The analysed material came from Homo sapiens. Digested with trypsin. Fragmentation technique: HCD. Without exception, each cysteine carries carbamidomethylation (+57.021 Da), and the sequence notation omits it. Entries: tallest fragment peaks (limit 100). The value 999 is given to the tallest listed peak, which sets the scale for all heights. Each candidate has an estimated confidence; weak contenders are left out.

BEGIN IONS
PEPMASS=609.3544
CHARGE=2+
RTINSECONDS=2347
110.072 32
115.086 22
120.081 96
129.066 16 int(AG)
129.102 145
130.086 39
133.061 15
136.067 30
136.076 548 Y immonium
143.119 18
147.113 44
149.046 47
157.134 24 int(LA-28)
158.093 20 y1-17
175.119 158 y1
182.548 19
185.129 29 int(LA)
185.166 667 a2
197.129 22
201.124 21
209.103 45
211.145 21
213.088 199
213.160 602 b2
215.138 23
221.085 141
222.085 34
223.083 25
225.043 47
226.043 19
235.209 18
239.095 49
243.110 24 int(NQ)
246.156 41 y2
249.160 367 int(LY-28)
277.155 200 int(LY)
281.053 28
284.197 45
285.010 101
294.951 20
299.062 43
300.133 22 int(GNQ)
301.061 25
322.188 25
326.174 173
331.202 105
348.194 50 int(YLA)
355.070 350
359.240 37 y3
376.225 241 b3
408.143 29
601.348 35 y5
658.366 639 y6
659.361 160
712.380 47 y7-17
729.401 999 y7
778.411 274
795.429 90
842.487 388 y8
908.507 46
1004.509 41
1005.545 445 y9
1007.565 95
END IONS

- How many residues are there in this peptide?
  Residue count: 11.

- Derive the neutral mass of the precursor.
  1216.694 Da, from (m/z − 1.00728) × 2.

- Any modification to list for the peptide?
  No, there is none to report.

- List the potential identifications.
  {"VLYLAGNQLAR": "almost certain, 99%"}